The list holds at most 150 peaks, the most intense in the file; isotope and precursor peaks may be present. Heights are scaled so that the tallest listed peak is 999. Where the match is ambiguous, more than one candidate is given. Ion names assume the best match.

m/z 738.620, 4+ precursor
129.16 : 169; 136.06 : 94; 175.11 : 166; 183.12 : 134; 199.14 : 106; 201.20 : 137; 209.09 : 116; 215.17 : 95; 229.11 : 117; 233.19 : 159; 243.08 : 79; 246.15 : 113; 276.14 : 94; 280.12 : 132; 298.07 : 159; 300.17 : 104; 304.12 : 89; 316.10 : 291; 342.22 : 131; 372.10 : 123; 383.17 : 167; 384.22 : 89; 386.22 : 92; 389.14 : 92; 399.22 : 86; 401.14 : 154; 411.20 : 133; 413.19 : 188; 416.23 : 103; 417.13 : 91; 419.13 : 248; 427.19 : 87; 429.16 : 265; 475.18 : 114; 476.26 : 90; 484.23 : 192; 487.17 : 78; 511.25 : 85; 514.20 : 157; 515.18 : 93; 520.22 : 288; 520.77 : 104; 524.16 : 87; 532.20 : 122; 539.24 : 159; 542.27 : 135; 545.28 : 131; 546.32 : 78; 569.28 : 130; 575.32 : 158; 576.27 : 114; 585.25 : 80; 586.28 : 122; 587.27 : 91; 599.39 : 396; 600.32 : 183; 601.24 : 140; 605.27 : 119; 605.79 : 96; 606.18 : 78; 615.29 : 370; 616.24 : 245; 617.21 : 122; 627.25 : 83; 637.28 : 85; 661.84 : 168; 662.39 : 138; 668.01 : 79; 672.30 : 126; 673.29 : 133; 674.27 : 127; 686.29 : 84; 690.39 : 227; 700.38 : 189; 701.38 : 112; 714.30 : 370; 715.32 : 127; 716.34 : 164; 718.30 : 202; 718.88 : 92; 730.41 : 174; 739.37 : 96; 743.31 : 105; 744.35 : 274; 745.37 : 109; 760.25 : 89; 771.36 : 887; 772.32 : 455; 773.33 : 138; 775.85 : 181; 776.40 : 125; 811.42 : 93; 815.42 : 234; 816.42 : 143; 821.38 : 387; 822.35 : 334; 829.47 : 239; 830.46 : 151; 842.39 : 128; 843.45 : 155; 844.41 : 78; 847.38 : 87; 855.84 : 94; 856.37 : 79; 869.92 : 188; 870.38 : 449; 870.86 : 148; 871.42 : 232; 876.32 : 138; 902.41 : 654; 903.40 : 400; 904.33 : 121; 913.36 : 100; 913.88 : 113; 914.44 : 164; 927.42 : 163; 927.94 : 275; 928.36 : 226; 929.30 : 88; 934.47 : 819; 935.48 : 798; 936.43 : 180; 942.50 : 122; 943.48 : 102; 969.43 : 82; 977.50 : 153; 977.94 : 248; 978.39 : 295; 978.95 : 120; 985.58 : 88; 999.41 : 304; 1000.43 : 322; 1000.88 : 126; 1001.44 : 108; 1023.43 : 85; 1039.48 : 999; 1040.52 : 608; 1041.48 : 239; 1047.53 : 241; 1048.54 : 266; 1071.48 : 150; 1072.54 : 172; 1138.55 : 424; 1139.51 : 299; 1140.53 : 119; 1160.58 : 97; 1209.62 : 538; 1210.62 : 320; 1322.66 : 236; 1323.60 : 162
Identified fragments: 175.11 -> y1 +R; 246.15 -> y2 +A; 416.23 -> y4 +AV; 545.28 -> y5 +E; 673.29 -> y6 +Q; 744.35 -> y7 +A; 815.42 -> y8 +A; 902.41 -> y9 +S; 1039.48 -> y10 +H; 1138.55 -> y11 +V; 1209.62 -> y12 +A; 1322.66 -> y13 +L; 775.85 -> y15²⁺ +DI; 927.42 -> y18²⁺ +DGM; 209.09 -> b2 +AH; 280.12 -> b3 +A; 427.19 -> b4 +F; 484.23 -> b5 +G; 243.08 -> b5²⁺; 615.29 -> b6 +M; 714.30 -> b7 +V; 771.36 -> b8 +G; 870.38 -> b9 +V; 999.41 -> b10 +E; 229.11 -> y2-NH3; 869.92 -> y17²⁺ or b26³⁺; 715.32 -> b7 M+1; 745.37 -> y7 M+1; 772.32 -> b8 M+1; 816.42 -> y8 M+1; 903.40 -> y9 M+1; 1040.52 -> y10 M+1; 1139.51 -> y11 M+1; 1210.62 -> y12 M+1; 1323.60 -> y13 M+1
Top hit: AHAFGMVGVEVDGMDILAVHSAAQEAVAR, 99%
Molecular formula: C127H203N37O40S2
Theoretical neutral mass: 2950.4429 Da
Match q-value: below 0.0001
From protein: Pyruvate dehydrogenase E1 component subunit alpha (pdhA, Q10UV4)
Location: 217-245
Measured neutral mass: 2950.451 Da
Stretches of unproven order: A1-H2, D12-M14, D15-I16, A26-V27

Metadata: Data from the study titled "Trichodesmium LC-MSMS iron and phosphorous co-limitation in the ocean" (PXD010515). Taxon: Trichodesmium erythraeum IMS101. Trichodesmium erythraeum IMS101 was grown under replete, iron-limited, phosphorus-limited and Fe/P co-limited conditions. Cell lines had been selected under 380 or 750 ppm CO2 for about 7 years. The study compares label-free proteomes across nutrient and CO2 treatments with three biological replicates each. Sample conditions: strain: IMS101. The peptides come from proteins digested with trypsin. MS instrument: Orbitrap Fusion. Expect fragment mass errors of up to 0.5 m/z.